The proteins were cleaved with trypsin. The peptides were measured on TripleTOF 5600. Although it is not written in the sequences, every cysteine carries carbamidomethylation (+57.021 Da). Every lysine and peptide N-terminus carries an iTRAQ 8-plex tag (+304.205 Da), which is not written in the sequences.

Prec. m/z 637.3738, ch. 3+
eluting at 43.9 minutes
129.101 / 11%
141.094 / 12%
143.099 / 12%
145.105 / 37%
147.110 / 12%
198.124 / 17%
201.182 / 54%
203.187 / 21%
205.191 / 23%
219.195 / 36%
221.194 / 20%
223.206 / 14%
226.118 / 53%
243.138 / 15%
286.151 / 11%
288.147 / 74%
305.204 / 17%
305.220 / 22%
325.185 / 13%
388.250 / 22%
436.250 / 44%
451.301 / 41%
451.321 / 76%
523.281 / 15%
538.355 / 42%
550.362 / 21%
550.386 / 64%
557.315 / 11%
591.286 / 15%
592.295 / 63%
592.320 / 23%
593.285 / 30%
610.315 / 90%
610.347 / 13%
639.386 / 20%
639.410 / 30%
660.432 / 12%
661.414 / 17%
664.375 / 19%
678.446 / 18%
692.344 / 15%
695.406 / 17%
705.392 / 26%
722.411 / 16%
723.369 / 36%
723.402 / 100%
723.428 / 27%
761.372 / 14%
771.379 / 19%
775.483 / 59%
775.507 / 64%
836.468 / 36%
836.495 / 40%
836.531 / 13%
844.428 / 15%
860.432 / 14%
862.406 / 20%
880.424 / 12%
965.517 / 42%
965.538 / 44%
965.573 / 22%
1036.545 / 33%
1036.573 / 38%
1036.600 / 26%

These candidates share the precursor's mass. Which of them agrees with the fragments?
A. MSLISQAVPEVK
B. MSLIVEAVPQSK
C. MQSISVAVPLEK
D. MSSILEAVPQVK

D, that is, MSSILEAVPQVK. Ion matches (b and y): 5 for A, 4 for B, 2 for C and 12 for D.

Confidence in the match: 0.99
Peak annotations: b4+ 723.402; b3+ 610.315; y1+ 451.321; y2+ 550.386; y4+ 775.507; b3-H2O+ 592.295; b1+ 436.250; b6+ 965.538; b5+ 836.495; b7+ 1036.573; b4-H2O+ 705.392; y4++ 388.250; y3+ 678.446; a4+ 695.406; y3-NH3+ 661.414; b2+ 523.281; VPQ internal 325.185; y3-H2O+ 660.432